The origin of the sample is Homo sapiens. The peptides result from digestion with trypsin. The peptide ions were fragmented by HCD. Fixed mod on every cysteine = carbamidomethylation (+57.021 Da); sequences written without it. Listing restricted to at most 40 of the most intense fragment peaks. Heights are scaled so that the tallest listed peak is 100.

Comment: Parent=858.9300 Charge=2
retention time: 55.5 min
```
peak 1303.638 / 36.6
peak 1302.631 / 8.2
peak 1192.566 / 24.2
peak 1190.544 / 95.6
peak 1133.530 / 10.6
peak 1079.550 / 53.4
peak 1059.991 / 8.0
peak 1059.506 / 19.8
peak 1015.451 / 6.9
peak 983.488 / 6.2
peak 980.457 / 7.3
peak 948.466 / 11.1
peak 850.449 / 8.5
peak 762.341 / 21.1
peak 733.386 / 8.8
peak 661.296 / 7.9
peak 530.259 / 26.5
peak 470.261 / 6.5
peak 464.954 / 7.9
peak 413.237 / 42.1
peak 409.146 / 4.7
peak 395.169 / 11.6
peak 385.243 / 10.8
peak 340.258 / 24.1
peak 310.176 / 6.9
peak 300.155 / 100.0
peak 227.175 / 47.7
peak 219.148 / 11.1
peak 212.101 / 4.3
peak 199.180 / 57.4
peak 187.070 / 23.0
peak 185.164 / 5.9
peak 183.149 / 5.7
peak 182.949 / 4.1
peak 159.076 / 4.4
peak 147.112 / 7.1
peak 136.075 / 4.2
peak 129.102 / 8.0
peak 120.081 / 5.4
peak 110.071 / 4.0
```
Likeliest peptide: GEILIGGQSVTMGYYK selected as M+1
Posterior probability: 90%
Mods: none
Chemical formula: C77H122N18O24S
Monoisotopic mass: 1714.8600 Da
Share of listed intensity explained: 70%
Neutral mass: 1715.845 Da (M+1 peak)
Order not fixed by the main ion series: G1-E2, G7-V10, G13-Y14
Identified fragments: 129.102: y1-H2O; 136.075: imm(Y); 147.112: y1; 159.076: a2; 187.070: b2; 199.180: internal IL-CO; 227.175: internal IL; 300.155: b3; 310.176: y2; 340.258: internal ILI; 385.243: a4; 413.237: b4; 530.259: y4; 661.296: y5; 762.341: y6; 1133.530: y10; 1190.544: y11; 1303.638: y12